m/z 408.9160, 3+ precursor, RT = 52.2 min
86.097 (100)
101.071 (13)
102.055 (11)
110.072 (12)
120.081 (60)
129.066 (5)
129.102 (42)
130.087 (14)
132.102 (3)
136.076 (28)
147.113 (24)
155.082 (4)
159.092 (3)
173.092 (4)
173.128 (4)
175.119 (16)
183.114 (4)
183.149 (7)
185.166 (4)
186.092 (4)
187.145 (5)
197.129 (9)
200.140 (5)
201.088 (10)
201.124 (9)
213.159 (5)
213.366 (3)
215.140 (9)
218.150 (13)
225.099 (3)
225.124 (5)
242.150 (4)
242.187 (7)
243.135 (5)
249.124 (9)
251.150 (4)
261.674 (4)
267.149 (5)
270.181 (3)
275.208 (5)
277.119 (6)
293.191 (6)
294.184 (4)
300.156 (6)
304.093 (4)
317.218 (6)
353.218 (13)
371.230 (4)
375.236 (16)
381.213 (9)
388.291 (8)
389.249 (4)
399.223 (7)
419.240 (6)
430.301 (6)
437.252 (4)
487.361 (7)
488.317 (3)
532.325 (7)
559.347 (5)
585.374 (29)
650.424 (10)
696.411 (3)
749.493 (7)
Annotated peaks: y1 at 175.119, y3 at 375.236, y4 at 488.317, y5 at 585.374, y5(2+) at 293.191, b2 at 243.135, b3 at 300.156, b4 at 399.223, y6-NH3 at 696.411, b2-H2O at 225.124, b4-H2O at 381.213, a1 at 102.055, a2 at 215.140, a4 at 371.230, int(LGV) at 270.181, imm(L/I) at 86.097, imm(Q) at 101.071
Candidate sequences: {"ELGVIQPITVR": "near certain, 99%"}
Modifications: none
Formula: C55H97N15O16
Monoisotopic mass: 1223.7238 Da
Precursor mass error: +2.0 ppm
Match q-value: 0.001
Order not fixed by the main ion series: E1-L2, I5-Q6, T9-V10
Further peaks fit a co-eluting peptide: VIHSLIEIVAK, charge 3, m/z 407.92; its peaks: y1 at 147.113, b2 at 213.159, y2 at 218.150, y3 at 317.218, y4 at 430.301, b4 at 437.252, y5 at 559.347

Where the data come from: Sample organism: Maribacter sp. MAR_2009_72. Sample details: strain: MAR_2009_72 (DSM 29384); material: cells; medium: HaHa_100V with 0.3 g/L casamino acids; treatment: galactose; dose: 2 g/L; time: harvest at OD600 0.25. Protease for the digest: trypsin. Instrument used: Q Exactive HF. Fragmentation used: HCD.